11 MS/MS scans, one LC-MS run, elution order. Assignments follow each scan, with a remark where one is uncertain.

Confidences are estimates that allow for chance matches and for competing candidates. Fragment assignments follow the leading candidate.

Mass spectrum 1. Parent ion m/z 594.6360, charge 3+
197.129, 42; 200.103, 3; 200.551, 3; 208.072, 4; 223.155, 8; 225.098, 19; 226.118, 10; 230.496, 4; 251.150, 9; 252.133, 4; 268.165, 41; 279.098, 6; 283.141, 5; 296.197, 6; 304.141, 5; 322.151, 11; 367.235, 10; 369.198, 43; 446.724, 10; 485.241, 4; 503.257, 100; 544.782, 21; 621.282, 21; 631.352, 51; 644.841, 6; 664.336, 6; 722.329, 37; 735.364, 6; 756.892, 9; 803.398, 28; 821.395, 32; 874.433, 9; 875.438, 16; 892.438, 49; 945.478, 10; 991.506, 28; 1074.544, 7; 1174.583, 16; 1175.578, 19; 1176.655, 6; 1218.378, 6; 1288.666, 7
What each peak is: 503.257 [y5], 252.133 [y5++], 631.352 [y6 +K], 803.398 [y8 +GD], 874.433 [y9 +A], 945.478 [y10 +A], 1174.583 [y12 +TQ], 200.103 [int AAG], 304.141 [int PSH-H2O], 322.151 [int PSH], 875.438 [y9 M+1], 1175.578 [y12 M+1]
Leading candidate: TAPSHLTQAAGDKPSGSR isolated at M+1
Certainty: 90%
Competing matches: none found
Molecular formula: C73H121N25O27

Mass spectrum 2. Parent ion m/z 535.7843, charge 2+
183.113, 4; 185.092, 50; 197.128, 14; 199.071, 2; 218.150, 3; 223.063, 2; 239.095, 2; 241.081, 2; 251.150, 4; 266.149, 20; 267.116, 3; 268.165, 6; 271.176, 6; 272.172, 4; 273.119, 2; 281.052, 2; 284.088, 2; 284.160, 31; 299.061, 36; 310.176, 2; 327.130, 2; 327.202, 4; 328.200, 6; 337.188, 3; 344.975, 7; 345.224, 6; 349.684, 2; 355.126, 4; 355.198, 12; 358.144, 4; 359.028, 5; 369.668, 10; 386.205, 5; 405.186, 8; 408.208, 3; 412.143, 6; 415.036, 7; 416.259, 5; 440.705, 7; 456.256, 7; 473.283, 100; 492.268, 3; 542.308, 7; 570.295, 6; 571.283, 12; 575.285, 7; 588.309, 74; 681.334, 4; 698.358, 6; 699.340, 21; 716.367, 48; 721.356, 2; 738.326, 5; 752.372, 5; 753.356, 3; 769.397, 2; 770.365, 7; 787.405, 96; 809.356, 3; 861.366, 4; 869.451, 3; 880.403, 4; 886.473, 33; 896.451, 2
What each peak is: 345.224 [y3 +GLR], 416.259 [y4 +A], 473.283 [y5 +G], 588.309 [y6 +N(+0.98)], 716.367 [y7 +Q], 787.405 [y8 +A], 886.473 [y9 +V], 492.268 [y10++ +P], 185.092 [b2 +SP], 284.160 [b3 +V], 355.198 [b4 +A], 896.451 [b10], 271.176 [y2-NH3], 328.200 [y3-NH3], 456.256 [y5-NH3], 571.283 [y6-NH3], 699.340 [y7-NH3], 869.451 [y9-NH3], 266.149 [b3-H2O], 337.188 [b4-H2O], 327.202 [a4], 197.128 [int PV], 268.165 [int PVA]
Leading candidate: SPVAQN(+0.98)GAGLR
Certainty: 99%
Competing matches: none found
Molecular formula: C44H75N15O16; Error: +2.3 ppm

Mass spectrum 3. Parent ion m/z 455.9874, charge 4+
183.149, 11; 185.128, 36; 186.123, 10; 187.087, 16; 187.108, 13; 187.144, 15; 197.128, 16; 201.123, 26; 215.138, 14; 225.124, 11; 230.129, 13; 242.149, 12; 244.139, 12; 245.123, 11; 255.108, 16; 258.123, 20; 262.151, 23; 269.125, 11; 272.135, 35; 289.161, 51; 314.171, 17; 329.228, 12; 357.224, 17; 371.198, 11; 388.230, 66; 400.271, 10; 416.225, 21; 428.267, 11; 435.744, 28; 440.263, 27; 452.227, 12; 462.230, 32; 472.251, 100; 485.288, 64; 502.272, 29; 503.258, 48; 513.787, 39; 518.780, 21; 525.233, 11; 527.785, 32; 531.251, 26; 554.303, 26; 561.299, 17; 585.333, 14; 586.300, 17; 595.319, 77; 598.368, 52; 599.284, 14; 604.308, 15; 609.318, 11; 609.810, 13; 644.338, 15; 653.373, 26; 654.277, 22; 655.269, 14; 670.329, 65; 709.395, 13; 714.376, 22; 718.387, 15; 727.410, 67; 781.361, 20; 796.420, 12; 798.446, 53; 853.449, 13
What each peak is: 289.161 [y2 +NR], 388.230 [y3 +V], 503.258 [y4 +N(+0.98)], 604.308 [y5 +T], 244.139 [b2 +RS], 357.224 [b3 +L], 472.251 [b4 +D], 585.333 [b5 +I], 714.376 [b6 +E], 435.744 [b7++ +R], 527.785 [b9++ +PS], 609.318 [b10++ +Y], 272.135 [y2-NH3], 371.198 [y3-NH3], 586.300 [y5-H2O], 853.449 [b7-NH3], 518.780 [b9-H2O++], 329.228 [a3]
Leading candidate: RSLDIERPSYTN(+0.98)VNR
Certainty: 98%
Competing matches: none found
Molecular formula: C76H125N25O27; Error: +1.5 ppm

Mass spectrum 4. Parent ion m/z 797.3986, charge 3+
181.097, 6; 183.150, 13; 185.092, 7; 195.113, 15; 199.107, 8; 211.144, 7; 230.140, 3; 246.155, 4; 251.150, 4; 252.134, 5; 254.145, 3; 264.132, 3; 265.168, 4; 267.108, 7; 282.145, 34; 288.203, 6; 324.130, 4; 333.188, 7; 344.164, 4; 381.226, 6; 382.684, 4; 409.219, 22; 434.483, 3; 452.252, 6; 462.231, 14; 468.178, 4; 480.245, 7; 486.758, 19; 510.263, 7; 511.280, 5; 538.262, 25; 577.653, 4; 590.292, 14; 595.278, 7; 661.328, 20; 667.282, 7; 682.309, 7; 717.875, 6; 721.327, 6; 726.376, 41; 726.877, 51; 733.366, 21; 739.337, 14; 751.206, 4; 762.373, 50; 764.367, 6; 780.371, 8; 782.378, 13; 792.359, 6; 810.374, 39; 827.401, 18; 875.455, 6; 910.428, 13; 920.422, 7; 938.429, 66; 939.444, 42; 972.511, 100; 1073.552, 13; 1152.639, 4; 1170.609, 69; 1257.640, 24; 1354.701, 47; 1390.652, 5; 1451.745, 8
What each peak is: 246.155 [y2 +AR], 333.188 [y3 +S], 462.231 [y4 +E], 590.292 [y5 +Q], 661.328 [y6 +A], 762.373 [y7 +T], 875.455 [y8 +L], 972.511 [y9 +P], 486.758 [y9++], 1073.552 [y10 +T], 1170.609 [y11 +P], 1257.640 [y12 +S], 1354.701 [y13 +P], 1451.745 [y14 +P], 726.376 [y14++], 409.219 [b4], 538.262 [b5 +E], 595.278 [b6 +G], 682.309 [b7 +S], 739.337 [b8 +G], 810.374 [b9 +A], 938.429 [b10 +Q], 721.327 [b8-H2O], 792.359 [b9-H2O], 920.422 [b10-H2O], 381.226 [a4], 510.263 [a5], 782.378 [a9], 181.097 [int PT-H2O], 183.150 [int PL-CO], 185.092 [int PS], 195.113 [int PP], 199.107 [int PT], 211.144 [int PL], 251.150 [int LH], 264.132 [int PPS-H2O], 267.108 [int HE], 282.145 [int PPS], 324.130 [int HEG], 480.245 [int PPSPT], 726.877 [y14++ M+1]
Leading candidate: GTLHEGSGAQPPSPTPLTAQESAR isolated at M+1
Certainty: 99%
Competing matches: none found
Molecular formula: C100H161N31O37

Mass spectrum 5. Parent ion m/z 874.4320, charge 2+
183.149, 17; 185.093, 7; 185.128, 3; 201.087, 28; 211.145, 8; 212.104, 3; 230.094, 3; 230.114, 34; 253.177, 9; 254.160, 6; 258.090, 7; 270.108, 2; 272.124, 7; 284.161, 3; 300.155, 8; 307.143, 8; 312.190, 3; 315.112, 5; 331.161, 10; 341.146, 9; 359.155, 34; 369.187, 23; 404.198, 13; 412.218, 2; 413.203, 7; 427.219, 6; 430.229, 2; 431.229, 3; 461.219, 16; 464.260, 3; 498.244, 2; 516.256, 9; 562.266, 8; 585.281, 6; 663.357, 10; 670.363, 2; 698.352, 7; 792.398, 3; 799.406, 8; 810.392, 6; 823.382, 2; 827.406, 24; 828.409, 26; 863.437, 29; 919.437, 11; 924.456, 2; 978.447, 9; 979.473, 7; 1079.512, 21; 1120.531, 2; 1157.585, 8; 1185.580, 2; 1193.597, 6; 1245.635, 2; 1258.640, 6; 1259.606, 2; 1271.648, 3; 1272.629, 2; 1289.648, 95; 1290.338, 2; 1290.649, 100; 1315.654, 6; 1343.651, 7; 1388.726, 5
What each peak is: 464.260 [y4], 663.357 [y6 +AQ], 792.398 [y7 +E], 863.437 [y8 +A], 1079.512 [y10 +TD], 1289.648 [y12 +PI], 1388.726 [y13 +V], 230.114 [b3 +SAA], 359.155 [b4 +E], 1271.648 [y12-H2O], 1272.629 [y12-NH3], 212.104 [b3-H2O], 341.146 [b4-H2O], 331.161 [a4], 272.124 [int AAE], 300.155 [int AEV], 312.190 [int PIT], 427.219 [int PITD], 1290.649 [y12 M+1]
Leading candidate: SAAEVPITDAEAQAFAR isolated at M+1
Certainty: 90%
Competing matches: none found
Molecular formula: C75H119N21O27

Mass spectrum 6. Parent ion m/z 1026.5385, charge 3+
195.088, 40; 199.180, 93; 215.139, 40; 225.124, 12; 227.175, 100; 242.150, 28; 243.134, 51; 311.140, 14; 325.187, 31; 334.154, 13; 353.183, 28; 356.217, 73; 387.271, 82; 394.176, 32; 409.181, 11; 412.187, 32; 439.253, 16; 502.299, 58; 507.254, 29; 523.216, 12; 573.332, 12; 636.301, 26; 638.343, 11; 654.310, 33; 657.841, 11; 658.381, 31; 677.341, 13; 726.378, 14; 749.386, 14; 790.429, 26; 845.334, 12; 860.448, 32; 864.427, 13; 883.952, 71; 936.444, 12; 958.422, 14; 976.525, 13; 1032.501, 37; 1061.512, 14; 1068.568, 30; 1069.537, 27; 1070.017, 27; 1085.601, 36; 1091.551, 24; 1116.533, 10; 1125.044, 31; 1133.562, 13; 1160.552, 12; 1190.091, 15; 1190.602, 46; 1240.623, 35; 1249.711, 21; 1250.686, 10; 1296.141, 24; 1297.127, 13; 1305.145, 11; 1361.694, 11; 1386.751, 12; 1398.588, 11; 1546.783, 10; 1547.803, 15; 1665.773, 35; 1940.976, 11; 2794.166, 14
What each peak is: 387.271 [y3 +VLR], 502.299 [y4 +D], 1085.601 [y9], 657.841 [y11++ +ND], 726.378 [y12++ +H], 883.952 [y15++ +AML], 1069.537 [y18++ +QQD], 1133.562 [y19++ +Q], 1190.091 [y20++ +L], 1240.623 [y21++ +T], 227.175 [b2 +LL], 356.217 [b3 +E], 1068.568 [y9-NH3], 1547.803 [y13-NH3], 1125.044 [y19-NH3++], 1296.141 [y22-NH3++], 199.180 [a2], 215.139 [int TL], 225.124 [int LE-H2O], 242.150 [int LQ], 243.134 [int LE], 1190.602 [y20++ M+1]
Leading candidate: LLELQTLQQQDAMLHNDNVVRDDVLR isolated at M+1
Certainty: 65%
Competing matches: LLELQ(+0.98)TLQQQDAMLHNDNVVRDDVLR (prob. 20%)
Deamidation and a 13C precursor both add about 1 Da.

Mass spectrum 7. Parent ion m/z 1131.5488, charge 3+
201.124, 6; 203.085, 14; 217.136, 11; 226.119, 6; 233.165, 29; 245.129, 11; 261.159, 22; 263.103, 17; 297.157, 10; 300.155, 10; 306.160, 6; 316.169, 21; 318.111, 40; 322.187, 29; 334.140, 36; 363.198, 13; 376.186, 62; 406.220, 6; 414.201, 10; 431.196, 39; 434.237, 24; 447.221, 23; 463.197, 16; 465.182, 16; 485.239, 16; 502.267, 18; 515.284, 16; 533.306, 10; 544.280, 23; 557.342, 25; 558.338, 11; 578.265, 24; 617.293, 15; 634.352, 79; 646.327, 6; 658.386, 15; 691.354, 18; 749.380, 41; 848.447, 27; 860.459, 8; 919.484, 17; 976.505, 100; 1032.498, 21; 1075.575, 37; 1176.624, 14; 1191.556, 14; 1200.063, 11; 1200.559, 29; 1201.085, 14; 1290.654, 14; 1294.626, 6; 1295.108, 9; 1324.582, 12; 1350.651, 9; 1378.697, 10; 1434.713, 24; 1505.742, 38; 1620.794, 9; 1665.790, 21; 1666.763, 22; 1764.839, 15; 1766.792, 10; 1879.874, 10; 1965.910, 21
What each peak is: 363.198 [y3 +TSR], 434.237 [y4 +A], 533.306 [y5 +V], 634.352 [y6 +T], 749.380 [y7 +D], 848.447 [y8 +V], 919.484 [y9 +A], 976.505 [y10 +G], 1075.575 [y11 +V], 1176.624 [y12 +T], 1290.654 [y13 +N], 1434.713 [y15 +GS], 1505.742 [y16 +A], 1620.794 [y17 +D], 1764.839 [y19 +GS], 1965.910 [y21 +SN], 1200.063 [y26++], 1350.651 [y29++ +LST], 261.159 [b2 +LF], 376.186 [b3 +D], 447.221 [b4 +A], 578.265 [b5 +M], 691.354 [b6 +L], 1191.556 [y26-NH3++], 1665.790 [b17-H2O], 233.165 [a2], 201.124 [int LS], 203.085 [int AM], 226.119 [int PAG], 263.103 [int FD], 297.157 [int PAGA], 316.169 [int AML], 318.111 [int DAM], 334.140 [int FDA], 431.196 [int DAML], 465.182 [int FDAM], 1200.559 [y26++ M+1]
Leading candidate: LFDAMLLSTPAGAHSNGSDAGSNTVGAVDTVATSR isolated at M+2
Certainty: 98%
Competing matches: none found
Molecular formula: C141H228N42O53S

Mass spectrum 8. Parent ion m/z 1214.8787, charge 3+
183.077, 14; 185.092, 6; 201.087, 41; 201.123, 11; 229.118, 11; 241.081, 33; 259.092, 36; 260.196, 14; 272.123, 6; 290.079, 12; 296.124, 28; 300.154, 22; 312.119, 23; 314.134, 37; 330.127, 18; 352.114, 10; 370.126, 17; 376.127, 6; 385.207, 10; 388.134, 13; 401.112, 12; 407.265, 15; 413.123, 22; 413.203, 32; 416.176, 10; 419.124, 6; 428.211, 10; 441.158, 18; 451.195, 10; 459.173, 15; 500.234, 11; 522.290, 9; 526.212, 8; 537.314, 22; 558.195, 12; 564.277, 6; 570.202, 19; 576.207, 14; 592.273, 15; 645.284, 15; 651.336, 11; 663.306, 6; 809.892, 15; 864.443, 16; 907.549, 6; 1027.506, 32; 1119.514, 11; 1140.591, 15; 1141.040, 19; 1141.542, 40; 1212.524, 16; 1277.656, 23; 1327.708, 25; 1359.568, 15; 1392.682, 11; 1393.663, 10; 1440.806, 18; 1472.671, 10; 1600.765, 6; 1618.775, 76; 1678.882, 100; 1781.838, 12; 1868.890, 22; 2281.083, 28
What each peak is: 260.196 [y2 +IK], 407.265 [y3 +F], 522.290 [y4 +D], 651.336 [y5 +E], 864.443 [y7 +NV], 1027.506 [y8 +Y], 1140.591 [y9 +I], 1277.656 [y10 +H], 1392.682 [y11 +D], 1618.775 [y13 +PE], 809.892 [y13++], 1781.838 [y14 +Y], 1868.890 [y15 +S], 2281.083 [y19], 1141.040 [y19++], 201.087 [b2 +EA], 330.127 [b3 +E], 459.173 [b4 +E], 1600.765 [y13-H2O], 183.077 [b2-H2O], 312.119 [b3-H2O], 441.158 [b4-H2O], 570.202 [b5-H2O], 272.123 [int AAE], 296.124 [int PSE-H2O], 300.154 [int AEV], 314.134 [int PSE], 370.126 [int EEE-H2O], 376.127 [int C(+57.02)SGA], 388.134 [int EEE], 401.112 [int EEC(+57.02)-H2O], 413.203 [int VPSE], 419.124 [int EEC(+57.02)], 500.234 [int PSEVS], 592.273 [int PEDHI], 1141.542 [y19++ M+1]
Leading candidate: EAEEEC(+57.02)SGAAEVVPSEVSYPEDHIYNVEDFIK isolated at M+1
Certainty: 99%
Competing matches: none found
Molecular formula: C158H233N37O60S

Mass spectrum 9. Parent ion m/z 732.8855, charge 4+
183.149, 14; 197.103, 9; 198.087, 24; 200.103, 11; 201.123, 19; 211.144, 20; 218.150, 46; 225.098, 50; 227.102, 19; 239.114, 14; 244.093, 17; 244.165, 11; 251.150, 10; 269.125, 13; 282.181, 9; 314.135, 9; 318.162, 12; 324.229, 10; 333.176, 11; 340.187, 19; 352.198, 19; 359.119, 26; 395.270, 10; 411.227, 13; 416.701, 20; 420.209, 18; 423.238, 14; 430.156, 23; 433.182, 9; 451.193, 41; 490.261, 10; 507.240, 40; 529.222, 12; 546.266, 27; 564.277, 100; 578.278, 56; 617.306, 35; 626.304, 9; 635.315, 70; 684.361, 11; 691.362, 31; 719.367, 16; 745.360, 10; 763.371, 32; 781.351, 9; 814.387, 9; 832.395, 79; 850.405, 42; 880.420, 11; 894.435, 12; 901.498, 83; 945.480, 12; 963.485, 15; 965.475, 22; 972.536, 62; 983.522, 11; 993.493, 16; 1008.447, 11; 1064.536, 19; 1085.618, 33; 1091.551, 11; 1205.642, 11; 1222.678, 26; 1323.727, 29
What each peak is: 218.150 [y2 +AK], 333.176 [y3 +D], 420.209 [y4 +S], 507.240 [y5 +S], 578.278 [y6 +A], 691.362 [y7 +I], 901.498 [y9 +PL], 972.536 [y10 +A], 1085.618 [y11 +L], 1222.678 [y12 +H], 1323.727 [y13 +T], 225.098 [b2 +HS], 451.193 [b4 +PE], 564.277 [b5 +L], 635.315 [b6 +A], 318.162 [b6++], 763.371 [b7 +Q], 850.405 [b8 +S], 963.485 [b9 +I], 201.123 [y2-NH3], 1205.642 [y12-NH3], 433.182 [b4-H2O], 546.266 [b5-H2O], 617.306 [b6-H2O], 745.360 [b7-H2O], 832.395 [b8-H2O], 416.701 [b8-H2O++], 945.480 [b9-H2O], 197.103 [a2], 183.149 [int PL-CO], 200.103 [int AQ], 211.144 [int PL], 227.102 [int PE], 239.114 [int TH], 244.093 [int DQ], 251.150 [int HL], 282.181 [int LAP], 314.135 [int SPE], 324.229 [int PLI], 340.187 [int PEL], 352.198 [int ITH], 359.119 [int DQD], 423.238 [int AITH], 430.156 [int DQDA]
Leading candidate: HSPELAQSIVDQDAITHLAPLIASSDAK isolated at M+1
Certainty: 98%
Competing matches: none found
Molecular formula: C127H207N35O44

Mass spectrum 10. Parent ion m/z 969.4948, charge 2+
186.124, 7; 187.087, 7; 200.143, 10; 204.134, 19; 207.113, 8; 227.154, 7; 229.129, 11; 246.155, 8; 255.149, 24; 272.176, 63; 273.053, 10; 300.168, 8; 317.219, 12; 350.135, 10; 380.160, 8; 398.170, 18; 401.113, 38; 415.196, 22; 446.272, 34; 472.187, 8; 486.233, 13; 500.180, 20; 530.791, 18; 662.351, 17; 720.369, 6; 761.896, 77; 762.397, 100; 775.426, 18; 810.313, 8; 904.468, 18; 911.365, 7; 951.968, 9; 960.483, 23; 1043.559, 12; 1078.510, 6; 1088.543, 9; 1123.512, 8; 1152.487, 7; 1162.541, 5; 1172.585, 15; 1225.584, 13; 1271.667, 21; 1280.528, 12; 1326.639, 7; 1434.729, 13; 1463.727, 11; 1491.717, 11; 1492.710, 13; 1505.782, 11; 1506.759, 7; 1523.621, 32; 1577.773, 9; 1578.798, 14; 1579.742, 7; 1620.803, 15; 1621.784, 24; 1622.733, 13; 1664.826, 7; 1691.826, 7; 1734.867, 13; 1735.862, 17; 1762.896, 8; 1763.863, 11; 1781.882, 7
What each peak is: 246.155 [y2 +AR], 446.272 [y4 +SL], 662.351 [y6 +SE], 775.426 [y7 +L], 904.468 [y8 +E], 530.791 [y9++ +R], 761.896 [y13++], 300.168 [b2 +WI], 415.196 [b3 +D], 486.233 [b4 +A], 1162.541 [b9], 1491.717 [b12 +LSE], 1691.826 [b14 +SL], 1762.896 [b15 +A], 229.129 [y2-NH3], 1043.559 [y9-NH3], 1172.585 [y10-NH3], 1271.667 [y11-NH3], 1434.729 [y12-NH3], 1505.782 [y13-NH3], 1620.803 [y14-NH3], 272.176 [a2], 1734.867 [a15], 960.483 [precursor-NH3++], 350.135 [int DAY], 762.397 [y13++ M+1], 1492.710 [b12 M+1], 1735.862 [a15 M+1]
Leading candidate: WIDAYVERELSESLAR isolated at M+1
Certainty: 99%
Competing matches: none found
Molecular formula: C86H133N23O28

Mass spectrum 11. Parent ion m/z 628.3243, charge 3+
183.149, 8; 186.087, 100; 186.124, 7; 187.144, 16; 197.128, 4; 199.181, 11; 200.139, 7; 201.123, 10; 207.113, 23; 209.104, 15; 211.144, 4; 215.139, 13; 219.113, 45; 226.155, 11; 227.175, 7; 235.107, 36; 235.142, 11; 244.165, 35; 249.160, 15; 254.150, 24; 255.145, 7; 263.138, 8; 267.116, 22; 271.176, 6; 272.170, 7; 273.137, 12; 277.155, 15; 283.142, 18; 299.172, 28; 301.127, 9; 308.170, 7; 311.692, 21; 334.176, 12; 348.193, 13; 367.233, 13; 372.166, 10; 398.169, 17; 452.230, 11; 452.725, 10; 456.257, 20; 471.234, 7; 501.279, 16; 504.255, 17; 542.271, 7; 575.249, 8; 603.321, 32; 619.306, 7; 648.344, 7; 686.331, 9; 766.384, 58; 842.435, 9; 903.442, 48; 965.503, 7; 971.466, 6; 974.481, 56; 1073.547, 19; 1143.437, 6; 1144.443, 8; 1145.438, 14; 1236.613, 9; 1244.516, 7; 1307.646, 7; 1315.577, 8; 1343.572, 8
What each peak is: 504.255 [y4], 603.321 [y5 +V], 766.384 [y6 +Y], 903.442 [y7 +H], 452.230 [y7++], 974.481 [y8 +A], 1073.547 [y9 +V], 1236.613 [y10 +Y], 1307.646 [y11 +A], 186.087 [b2 +AN], 299.172 [b3 +L], 271.176 [a3], 308.170 [int VAH], 334.176 [int AYV], 348.193 [int LYA], 372.166 [int AHY], 398.169 [int YAY], 471.234 [int YVAH]
Leading candidate: ANLLYAYVAHYVTNNR isolated at M+1
Certainty: 99%
Competing matches: none found
Molecular formula: C86H128N24O24

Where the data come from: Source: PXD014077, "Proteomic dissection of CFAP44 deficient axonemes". Sample origin: Leishmania mexicana MHOM/GT/2001/U1103. Recorded for this sample: strain: MHOM/GT/2001/U1103 Cas9 T7; material: flagellar skeletons (axonemes) of promastigotes; genotype: parental (Cas9 T7); extract: detergent- and salt-insoluble flagellar skeleton fraction. Cleaved with trypsin. Mass spectrometer: Q Exactive. Fragmentation method: HCD.